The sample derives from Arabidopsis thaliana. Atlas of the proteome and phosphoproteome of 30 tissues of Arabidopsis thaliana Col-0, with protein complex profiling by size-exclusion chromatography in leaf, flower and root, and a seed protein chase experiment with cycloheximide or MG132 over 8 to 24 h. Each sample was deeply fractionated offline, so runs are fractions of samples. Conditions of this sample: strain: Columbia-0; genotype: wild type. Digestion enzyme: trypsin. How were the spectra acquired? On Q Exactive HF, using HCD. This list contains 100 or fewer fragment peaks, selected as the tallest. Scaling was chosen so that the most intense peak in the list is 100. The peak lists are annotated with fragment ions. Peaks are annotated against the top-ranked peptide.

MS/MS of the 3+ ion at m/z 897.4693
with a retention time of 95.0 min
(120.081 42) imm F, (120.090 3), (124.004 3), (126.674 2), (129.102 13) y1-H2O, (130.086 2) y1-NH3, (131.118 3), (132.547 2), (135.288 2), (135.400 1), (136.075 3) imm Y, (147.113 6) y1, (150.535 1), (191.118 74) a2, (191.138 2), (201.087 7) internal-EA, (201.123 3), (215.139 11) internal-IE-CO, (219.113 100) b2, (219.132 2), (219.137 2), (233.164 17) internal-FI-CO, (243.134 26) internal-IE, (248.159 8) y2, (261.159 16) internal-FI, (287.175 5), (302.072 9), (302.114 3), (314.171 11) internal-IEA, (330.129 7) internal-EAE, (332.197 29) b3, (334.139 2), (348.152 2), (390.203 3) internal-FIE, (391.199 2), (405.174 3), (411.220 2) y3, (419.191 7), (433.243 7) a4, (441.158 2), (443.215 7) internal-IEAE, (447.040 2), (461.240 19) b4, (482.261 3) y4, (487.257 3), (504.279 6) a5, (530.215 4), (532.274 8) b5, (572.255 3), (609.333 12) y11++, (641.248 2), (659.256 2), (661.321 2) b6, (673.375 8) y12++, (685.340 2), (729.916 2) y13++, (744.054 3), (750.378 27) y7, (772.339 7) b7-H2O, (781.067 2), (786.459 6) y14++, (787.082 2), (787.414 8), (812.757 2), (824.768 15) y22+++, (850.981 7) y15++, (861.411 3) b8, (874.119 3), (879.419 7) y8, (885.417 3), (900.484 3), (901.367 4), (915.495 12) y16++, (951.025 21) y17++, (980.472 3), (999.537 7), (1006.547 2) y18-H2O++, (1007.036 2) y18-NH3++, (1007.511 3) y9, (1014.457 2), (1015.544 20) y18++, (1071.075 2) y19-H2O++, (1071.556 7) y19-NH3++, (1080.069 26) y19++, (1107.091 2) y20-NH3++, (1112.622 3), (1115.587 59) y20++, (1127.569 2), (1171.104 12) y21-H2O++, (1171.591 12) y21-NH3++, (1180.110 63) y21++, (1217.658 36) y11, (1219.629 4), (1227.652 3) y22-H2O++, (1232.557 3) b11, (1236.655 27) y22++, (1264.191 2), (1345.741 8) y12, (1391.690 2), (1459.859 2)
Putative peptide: AFIEAEEAEELLKPLKEPGNAYTK (very high, 99%)
Precursor error: +0.4 ppm
Bonds covered: 19 of 23
Measured neutral mass: 2689.386 Da
Order not shown by the fragments: A1-F2, P14-L15, P18-N20